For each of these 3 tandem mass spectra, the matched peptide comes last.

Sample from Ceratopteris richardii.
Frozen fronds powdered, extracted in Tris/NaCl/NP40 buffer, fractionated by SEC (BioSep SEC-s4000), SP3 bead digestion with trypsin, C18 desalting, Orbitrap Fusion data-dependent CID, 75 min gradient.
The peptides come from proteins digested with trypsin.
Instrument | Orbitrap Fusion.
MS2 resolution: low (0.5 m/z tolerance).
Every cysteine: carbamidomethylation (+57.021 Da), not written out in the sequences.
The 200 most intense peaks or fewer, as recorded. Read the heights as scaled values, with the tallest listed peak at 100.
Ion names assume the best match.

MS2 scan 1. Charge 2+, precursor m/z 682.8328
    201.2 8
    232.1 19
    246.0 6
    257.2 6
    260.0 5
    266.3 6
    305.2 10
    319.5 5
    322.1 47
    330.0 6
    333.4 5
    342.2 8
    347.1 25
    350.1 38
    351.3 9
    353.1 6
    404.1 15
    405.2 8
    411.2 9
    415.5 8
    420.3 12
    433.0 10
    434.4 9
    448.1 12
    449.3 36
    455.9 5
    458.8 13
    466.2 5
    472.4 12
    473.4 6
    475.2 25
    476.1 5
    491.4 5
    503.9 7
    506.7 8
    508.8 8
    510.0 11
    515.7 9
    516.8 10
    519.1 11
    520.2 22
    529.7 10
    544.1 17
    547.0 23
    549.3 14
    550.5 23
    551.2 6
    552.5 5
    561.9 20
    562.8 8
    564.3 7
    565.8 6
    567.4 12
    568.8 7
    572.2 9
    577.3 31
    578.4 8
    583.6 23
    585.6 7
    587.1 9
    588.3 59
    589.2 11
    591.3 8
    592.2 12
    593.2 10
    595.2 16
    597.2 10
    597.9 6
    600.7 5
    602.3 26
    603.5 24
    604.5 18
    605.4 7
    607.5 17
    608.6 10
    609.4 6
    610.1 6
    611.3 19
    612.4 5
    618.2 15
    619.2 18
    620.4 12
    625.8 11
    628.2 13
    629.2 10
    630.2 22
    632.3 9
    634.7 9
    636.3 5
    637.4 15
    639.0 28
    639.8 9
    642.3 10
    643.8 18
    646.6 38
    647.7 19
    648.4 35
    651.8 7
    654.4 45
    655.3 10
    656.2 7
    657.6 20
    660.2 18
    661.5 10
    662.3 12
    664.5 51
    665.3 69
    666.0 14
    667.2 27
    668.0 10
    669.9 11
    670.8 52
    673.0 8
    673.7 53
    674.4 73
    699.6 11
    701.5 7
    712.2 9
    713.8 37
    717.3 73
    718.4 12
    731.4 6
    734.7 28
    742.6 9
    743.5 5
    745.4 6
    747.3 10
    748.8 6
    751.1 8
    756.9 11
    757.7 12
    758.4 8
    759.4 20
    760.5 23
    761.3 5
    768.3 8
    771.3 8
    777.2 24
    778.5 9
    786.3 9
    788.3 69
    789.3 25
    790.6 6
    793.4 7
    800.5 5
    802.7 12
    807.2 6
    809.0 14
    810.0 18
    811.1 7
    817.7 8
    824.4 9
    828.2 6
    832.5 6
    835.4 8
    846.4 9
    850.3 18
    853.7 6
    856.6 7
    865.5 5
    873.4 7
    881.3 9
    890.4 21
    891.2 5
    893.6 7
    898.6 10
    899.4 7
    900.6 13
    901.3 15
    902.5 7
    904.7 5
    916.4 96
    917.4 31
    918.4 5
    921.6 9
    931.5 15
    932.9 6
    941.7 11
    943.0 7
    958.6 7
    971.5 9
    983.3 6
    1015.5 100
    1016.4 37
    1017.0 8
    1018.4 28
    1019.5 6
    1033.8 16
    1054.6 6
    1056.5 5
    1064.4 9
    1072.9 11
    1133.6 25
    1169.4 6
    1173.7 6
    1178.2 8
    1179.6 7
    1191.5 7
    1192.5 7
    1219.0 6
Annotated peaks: 232.1: y2, 322.1: a2, 347.1: y3, 350.1: b2, 351.3: b2 iso1, 449.3: b3, 475.2: y4, 476.1: y4 iso1, 549.3: a4, 577.3: b4, 578.4: b4 iso1, 588.3: y5, 589.2: y5 iso1, 648.4: b5, 673.7: precursor-H2O++, 717.3: y6, 718.4: y6 iso1, 788.3: y7, 789.3: y7 iso1, 873.4: b7-NH3, 890.4: b7, 891.2: b7 iso1, 916.4: y8, 917.4: y8 iso1, 1015.5: y9, 1016.4: y9 iso1, 1018.4: b8, 1019.5: b8 iso1, 1133.6: b9
What it could be: {"WYVQAELQN(deam)GR": "99%"}
PTMs: deamidation on N9
Bonds covered: 8 of 10

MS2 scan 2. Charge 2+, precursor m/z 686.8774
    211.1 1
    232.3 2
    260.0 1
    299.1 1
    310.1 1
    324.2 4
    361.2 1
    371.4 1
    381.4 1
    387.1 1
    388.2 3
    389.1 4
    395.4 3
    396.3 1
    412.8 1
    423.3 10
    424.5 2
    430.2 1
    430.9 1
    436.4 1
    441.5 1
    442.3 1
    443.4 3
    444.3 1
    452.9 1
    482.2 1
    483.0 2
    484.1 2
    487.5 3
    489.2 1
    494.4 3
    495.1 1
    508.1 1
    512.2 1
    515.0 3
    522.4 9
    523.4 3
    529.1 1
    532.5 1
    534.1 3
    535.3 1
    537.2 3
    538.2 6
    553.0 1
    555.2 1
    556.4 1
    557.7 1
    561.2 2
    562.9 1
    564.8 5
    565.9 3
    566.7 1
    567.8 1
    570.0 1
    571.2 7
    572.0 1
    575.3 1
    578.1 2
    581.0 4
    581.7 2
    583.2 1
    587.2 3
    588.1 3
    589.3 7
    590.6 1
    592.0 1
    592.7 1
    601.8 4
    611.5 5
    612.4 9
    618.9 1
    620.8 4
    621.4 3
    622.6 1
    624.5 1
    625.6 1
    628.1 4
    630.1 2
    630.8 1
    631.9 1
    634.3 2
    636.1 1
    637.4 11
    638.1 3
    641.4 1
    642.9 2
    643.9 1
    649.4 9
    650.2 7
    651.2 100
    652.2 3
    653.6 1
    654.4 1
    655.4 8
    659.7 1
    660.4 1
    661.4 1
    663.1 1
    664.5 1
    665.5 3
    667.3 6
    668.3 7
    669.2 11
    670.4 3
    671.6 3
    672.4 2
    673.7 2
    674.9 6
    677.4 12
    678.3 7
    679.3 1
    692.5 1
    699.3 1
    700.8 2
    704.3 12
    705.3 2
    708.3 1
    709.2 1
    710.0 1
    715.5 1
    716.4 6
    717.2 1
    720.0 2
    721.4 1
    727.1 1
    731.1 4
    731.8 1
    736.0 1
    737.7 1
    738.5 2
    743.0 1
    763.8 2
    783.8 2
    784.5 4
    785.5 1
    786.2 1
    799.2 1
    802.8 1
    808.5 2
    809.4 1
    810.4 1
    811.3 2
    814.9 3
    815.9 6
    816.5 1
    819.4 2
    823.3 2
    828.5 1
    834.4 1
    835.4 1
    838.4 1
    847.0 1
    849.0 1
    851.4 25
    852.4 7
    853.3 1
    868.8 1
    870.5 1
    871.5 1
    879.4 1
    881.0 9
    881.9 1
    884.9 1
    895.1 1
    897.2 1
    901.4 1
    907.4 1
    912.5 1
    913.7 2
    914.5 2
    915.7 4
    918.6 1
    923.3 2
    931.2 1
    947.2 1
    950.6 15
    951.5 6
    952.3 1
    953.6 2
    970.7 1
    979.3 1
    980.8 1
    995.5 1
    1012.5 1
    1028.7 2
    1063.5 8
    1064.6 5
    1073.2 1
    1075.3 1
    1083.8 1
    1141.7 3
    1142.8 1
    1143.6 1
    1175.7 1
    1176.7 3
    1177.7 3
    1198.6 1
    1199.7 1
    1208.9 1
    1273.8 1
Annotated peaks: 395.4: a4, 423.3: b4, 424.5: b4 iso1, 494.4: a5, 522.4: b5, 523.4: b5 iso1, 571.2: y5-H2O, 589.3: y5, 637.4: y11++, 704.3: y6, 705.3: y6 iso1, 784.5: b7, 785.5: b7 iso1, 851.4: y7, 852.4: y7 iso1, 950.6: y8, 951.5: y8 iso1, 953.6: b9-NH3, 1063.5: y9, 1064.6: y9 iso1, 1176.7: y10
What it could be: {"VPILVFN(deam)GELDR": "99%"}
PTMs: deamidation on N7
Bonds covered: 7 of 11
Organism: Ceratopteris richardii

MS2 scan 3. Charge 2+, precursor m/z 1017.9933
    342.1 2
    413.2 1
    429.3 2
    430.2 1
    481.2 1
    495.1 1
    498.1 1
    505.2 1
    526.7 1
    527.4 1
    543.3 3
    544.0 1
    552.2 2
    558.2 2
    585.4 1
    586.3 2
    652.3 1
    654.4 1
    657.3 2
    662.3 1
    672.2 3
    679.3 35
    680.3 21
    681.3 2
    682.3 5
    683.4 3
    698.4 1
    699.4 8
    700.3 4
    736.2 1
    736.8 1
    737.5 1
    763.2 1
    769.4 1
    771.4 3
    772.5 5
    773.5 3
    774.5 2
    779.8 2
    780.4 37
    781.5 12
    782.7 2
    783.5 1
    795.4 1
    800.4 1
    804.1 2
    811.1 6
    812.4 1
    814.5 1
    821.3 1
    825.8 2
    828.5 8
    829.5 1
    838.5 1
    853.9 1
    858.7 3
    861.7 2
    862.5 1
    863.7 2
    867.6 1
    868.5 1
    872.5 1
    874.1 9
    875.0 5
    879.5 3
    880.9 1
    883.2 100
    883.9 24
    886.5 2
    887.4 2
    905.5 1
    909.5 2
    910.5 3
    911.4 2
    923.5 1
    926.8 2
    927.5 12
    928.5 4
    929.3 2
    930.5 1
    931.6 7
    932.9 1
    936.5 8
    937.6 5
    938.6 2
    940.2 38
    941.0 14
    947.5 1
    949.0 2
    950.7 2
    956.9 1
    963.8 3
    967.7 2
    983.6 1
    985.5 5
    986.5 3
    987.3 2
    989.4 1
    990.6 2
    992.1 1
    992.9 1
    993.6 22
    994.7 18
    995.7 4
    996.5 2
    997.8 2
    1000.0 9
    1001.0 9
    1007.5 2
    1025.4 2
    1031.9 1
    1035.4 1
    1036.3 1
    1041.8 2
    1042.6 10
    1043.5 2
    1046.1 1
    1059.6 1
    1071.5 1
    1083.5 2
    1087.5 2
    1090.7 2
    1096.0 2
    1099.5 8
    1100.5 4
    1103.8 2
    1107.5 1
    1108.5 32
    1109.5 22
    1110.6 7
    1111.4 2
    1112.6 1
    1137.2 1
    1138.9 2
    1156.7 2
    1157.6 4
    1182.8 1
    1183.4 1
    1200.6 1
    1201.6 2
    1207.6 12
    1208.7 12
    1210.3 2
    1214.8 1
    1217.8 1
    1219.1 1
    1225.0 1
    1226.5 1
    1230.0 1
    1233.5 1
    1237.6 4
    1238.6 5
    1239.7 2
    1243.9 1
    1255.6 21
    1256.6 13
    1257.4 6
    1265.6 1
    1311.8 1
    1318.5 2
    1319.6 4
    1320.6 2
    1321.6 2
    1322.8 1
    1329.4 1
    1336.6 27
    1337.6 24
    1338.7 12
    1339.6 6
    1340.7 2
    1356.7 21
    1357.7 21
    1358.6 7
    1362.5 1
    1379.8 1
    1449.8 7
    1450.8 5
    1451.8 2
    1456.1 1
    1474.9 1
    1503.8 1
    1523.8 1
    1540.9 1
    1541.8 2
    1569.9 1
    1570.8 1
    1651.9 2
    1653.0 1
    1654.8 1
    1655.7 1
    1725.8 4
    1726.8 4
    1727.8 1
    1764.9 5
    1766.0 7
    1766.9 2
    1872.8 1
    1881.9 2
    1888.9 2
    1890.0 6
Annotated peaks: 679.3: y6, 682.3: b6-NH3, 699.4: b6, 700.3: b6 iso1, 780.4: y7, 781.5: y7 iso1, 828.5: b7, 829.5: b7 iso1, 874.1: y16-H2O++, 879.5: y8, 883.2: y16++, 909.5: b8-H2O, 910.5: b8-NH3, 911.4: b8-NH3 iso1, 927.5: b8, 928.5: b8 iso1, 936.5: y9, 937.6: y9 iso1, 940.2: y17++, 993.6: y10, 1042.6: b9, 1043.5: b9 iso1, 1099.5: b10, 1100.5: b10 iso1, 1108.5: y11, 1109.5: y11 iso1, 1207.6: y12, 1237.6: b12-H2O, 1238.6: b12-NH3, 1239.7: b12-NH3 iso1, 1255.6: b12, 1256.6: b12 iso1, 1319.6: y13-NH3, 1320.6: y13-NH3 iso1, 1336.6: y13, 1337.6: y13 iso1, 1356.7: b13, 1357.7: b13 iso1, 1449.8: y14, 1450.8: y14 iso1, 1725.8: b17, 1726.8: b17 iso1, 1764.9: y16, 1766.0: y16 iso1, 1888.9: b18
What it could be: {"GVNPW(diox)IEVDGGVTPSNAYK": "90%"}
PTMs: dioxidation on W5
Bonds covered: 13 of 18
Organism: Ceratopteris richardii